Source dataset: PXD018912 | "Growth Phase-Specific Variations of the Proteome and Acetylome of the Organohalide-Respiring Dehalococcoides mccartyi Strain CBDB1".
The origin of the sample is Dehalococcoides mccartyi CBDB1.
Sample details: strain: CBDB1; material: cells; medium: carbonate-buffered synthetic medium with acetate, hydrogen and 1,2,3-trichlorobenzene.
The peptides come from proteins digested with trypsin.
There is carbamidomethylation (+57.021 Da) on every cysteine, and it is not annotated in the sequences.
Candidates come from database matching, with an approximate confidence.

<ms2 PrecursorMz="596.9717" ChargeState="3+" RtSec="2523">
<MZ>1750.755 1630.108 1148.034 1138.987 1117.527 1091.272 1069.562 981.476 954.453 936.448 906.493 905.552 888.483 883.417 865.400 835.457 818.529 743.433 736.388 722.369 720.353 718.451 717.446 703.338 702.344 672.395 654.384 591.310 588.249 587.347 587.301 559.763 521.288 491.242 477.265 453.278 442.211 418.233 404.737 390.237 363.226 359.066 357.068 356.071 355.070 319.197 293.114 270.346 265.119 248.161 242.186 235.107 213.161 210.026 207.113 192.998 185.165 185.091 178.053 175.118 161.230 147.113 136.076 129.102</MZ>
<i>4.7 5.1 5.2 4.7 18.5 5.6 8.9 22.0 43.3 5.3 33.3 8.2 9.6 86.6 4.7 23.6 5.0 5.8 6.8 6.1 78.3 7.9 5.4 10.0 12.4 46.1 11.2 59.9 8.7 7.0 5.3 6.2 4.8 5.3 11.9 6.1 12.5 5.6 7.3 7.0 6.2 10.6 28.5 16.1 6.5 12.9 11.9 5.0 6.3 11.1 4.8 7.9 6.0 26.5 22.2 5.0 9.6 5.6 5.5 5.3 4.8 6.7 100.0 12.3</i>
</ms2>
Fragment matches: 147.113 y1 +K | 248.161 y2 +T | 319.197 y3 +A | 390.237 y4 +A | 477.265 y5 +S | 591.310 y6 +N | 720.353 y7 +E | 883.417 y8 +Y | 442.211 y8(2+) | 954.453 y9 +A | 1117.527 y10 +Y | 242.186 b2 +LK | 672.395 b6 | 835.457 b7 +Y | 418.233 b7(2+) | 906.493 b8 +A | 1069.562 b9 +Y | 129.102 y1-H2O | 702.344 y7-H2O | 865.400 y8-H2O | 936.448 y9-H2O | 654.384 b6-H2O | 888.483 b8-H2O | 207.113 internal-YA-CO | 235.107 internal-YA | 265.119 internal-YE-CO | 293.114 internal-YE | 136.076 Y immonium
Peptide matches:
1. LKETTVYAYENSAATK | 99%
Elemental formula: C79H125N19O28 | Precursor error: -0.5 ppm | Backbone bonds with an ion: 11 of 15 | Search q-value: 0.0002 | Organism: Dehalococcoides mccartyi | Measured neutral mass: 1787.893 Da | Stretches of unproven order: L1-K2, E3-V6